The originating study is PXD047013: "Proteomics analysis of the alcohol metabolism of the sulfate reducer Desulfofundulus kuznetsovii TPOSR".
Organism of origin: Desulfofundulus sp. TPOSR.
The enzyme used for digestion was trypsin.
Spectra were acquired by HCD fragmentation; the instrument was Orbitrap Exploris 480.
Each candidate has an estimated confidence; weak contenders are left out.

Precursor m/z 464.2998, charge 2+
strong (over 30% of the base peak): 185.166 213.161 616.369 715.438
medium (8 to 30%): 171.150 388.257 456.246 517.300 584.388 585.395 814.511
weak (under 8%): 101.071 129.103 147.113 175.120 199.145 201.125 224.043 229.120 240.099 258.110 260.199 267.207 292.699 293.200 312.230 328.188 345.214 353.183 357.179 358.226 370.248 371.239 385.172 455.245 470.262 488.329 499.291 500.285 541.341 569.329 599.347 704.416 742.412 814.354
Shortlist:
1) LVVVEQLK (99%)
Modified residues: none
Calculated mass: 926.5801 Da
Backbone bonds with an ion: 7 of 7
Neutral mass: 926.585 Da
Explained peaks:
- y(1), 147.11
- y(2), 260.20
- y(3), 388.26
- y(4), 517.30
- y(5), 616.37
- y(6), 715.44
- y(6) 2+, 358.23
- y(7), 814.51
- b(2), 213.16
- b(3), 312.23
- y(1)-H2O, 129.10
- y(3)-H2O, 370.25
- y(4)-H2O, 499.29
- y(5)-NH3, 599.35
- a(2), 185.17
- int. VV-CO, 171.15
- int. VV, 199.15
- int. VE-CO, 201.13
- int. VE, 229.12
- int. EQ-H2O, 240.10
- int. EQ, 258.11
- int. VVE, 328.19
- int. VEQ, 357.18
- int. VVEQ, 456.25
- int. VEQL, 470.26
- imm Q, 101.07